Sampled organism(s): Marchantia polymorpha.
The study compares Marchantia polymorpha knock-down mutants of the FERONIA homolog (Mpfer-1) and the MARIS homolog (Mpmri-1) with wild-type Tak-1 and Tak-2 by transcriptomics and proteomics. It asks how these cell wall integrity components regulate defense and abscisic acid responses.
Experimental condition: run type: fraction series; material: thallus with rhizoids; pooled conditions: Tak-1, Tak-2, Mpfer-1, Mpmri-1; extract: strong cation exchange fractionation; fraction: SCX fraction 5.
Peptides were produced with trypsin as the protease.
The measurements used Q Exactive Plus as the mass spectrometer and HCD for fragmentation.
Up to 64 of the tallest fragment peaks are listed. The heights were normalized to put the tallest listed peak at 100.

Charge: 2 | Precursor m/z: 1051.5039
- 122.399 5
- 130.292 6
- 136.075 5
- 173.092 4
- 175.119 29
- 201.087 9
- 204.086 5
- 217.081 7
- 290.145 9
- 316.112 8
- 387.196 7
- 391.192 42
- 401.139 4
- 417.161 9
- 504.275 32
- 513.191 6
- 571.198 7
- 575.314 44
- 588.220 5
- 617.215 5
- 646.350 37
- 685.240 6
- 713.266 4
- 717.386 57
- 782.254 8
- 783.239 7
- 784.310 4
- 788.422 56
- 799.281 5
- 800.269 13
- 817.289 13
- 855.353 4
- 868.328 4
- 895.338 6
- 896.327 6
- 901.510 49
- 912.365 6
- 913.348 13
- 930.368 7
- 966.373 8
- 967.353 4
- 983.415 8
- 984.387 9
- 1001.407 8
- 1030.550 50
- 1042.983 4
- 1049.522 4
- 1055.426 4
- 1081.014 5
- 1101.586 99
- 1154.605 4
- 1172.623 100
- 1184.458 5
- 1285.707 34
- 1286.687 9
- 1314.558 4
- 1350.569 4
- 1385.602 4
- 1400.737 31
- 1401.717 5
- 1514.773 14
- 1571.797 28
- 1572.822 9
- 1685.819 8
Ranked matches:
  AEDTNGNDLAAELAAAAITDR [confident, 99%]
Precursor mass error: +0.4 ppm | Intensity explained: 88% | Neutral mass: 2100.993 Da | Residues the ladder does not order: A1-E2
Peak annotations:
- 122.399 5 <?>
- 130.292 6 <?>
- 136.075 5 <?>
- 173.092 4 <a2>
- 175.119 29 <y1>
- 201.087 9 <b2>
- 204.086 5 <?>
- 217.081 7 <DT internal>
- 290.145 9 <y2>
- 316.112 8 <b3>
- 387.196 7 <?>
- 391.192 42 <y3>
- 401.139 4 <NGND internal>
- 417.161 9 <b4>
- 504.275 32 <y4>
- 513.191 6 <b5-H2O>
- 571.198 7 <b6-NH3>
- 575.314 44 <y5>
- 588.220 5 <b6>
- 617.215 5 <?>
- 646.350 37 <y6>
- 685.240 6 <b7-NH3>
- 713.266 4 <?>
- 717.386 57 <y7>
- 782.254 8 <?>
- 783.239 7 <?>
- 784.310 4 <?>
- 788.422 56 <y8>
- 799.281 5 <b8-H2O>
- 800.269 13 <b8-NH3>
- 817.289 13 <b8>
- 855.353 4 <?>
- 868.328 4 <?>
- 895.338 6 <?>
- 896.327 6 <?>
- 901.510 49 <y9>
- 912.365 6 <b9-H2O>
- 913.348 13 <b9-NH3>
- 930.368 7 <b9>
- 966.373 8 <?>
- 967.353 4 <?>
- 983.415 8 <b10-H2O>
- 984.387 9 <b10-NH3>
- 1001.407 8 <b10>
- 1030.550 50 <y10>
- 1042.983 4 <prec-NH3(2+)>
- 1049.522 4 <?>
- 1055.426 4 <b11-NH3>
- 1081.014 5 <?>
- 1101.586 99 <y11>
- 1154.605 4 <y12-H2O>
- 1172.623 100 <y12>
- 1184.458 5 <b12-NH3>
- 1285.707 34 <y13>
- 1286.687 9 <?>
- 1314.558 4 <b13>
- 1350.569 4 <?>
- 1385.602 4 <b14>
- 1400.737 31 <y14>
- 1401.717 5 <?>
- 1514.773 14 <y15>
- 1571.797 28 <y16>
- 1572.822 9 <?>
- 1685.819 8 <y17>